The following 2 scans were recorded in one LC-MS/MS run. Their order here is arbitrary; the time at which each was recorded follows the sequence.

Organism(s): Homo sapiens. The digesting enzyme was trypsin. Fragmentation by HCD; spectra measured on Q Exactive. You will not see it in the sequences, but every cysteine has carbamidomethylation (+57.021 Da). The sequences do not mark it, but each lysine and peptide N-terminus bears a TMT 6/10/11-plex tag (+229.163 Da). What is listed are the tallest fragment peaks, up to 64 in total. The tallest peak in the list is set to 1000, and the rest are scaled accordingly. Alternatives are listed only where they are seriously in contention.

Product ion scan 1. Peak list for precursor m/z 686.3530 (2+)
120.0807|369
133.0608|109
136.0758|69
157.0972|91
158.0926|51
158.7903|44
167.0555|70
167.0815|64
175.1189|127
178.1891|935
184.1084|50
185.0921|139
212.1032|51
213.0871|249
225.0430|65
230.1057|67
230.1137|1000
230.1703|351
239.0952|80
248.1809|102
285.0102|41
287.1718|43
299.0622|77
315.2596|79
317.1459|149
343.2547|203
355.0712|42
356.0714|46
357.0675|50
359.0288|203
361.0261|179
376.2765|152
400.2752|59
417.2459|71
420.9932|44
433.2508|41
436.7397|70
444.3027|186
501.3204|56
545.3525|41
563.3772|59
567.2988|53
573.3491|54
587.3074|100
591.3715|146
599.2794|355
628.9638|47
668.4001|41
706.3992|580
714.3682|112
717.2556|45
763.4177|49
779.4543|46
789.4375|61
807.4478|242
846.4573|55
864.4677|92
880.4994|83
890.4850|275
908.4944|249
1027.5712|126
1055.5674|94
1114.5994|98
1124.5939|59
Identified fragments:
  133.0608 y1
  230.1137 y2
  317.1459 y3
  343.2547 b1
  444.3027 b2
  591.3715 b3
  706.3992 b4
  807.4478 b5
  908.4944 b6
  1055.5674 b7
  212.1032 y2-H2O
  213.0871 y2-NH3
  789.4375 b5-H2O
  890.4850 b6-H2O
  1124.5939 b8-H2O
  315.2596 a1
  563.3772 a3
  779.4543 a5
  880.4994 a6
  1027.5712 a7
  157.0972 internal-SP-CO
  167.0815 internal-SP-H2O
  185.0921 internal-SP
  120.0807 imm. F
  230.1703 cleaved tag
Suggested sequence: LTFDTTFSPN (secure, 99%)
RT: 94.3 min

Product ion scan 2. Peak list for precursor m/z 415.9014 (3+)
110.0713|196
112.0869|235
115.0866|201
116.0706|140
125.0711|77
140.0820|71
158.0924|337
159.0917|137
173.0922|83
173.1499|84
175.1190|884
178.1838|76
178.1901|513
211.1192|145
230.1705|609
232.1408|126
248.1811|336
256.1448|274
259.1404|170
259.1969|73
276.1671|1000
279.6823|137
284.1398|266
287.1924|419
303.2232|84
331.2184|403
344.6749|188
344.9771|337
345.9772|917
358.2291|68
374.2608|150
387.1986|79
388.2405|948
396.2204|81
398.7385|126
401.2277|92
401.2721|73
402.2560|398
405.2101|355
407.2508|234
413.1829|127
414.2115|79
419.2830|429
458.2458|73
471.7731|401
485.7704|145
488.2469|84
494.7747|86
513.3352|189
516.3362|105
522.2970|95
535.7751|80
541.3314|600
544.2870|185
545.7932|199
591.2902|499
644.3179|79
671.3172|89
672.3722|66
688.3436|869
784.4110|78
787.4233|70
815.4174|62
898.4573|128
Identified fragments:
  175.1190 y1
  276.1671 y2
  405.2101 y3
  591.2902 y4
  688.3436 y5
  344.6749 y5^2
  458.2458 y7^2
  331.2184 b1
  402.2560 b2
  279.6823 b3^2
  485.7704 b6^2
  158.0924 y1-NH3
  259.1404 y2-NH3
  387.1986 y3-H2O
  671.3172 y5-NH3
  414.2115 y6-NH3^2
  898.4573 y7-NH3
  541.3314 b3-NH3
  303.2232 a1
  374.2608 a2
  256.1448 internal-PW-CO
  284.1398 internal-PW
  413.1829 internal-PWE
  112.0869 imm. R-NH3
  159.0917 imm. W
  230.1705 cleaved tag
Suggested sequence: TARPWETR (secure, 99%)
RT: 40.3 min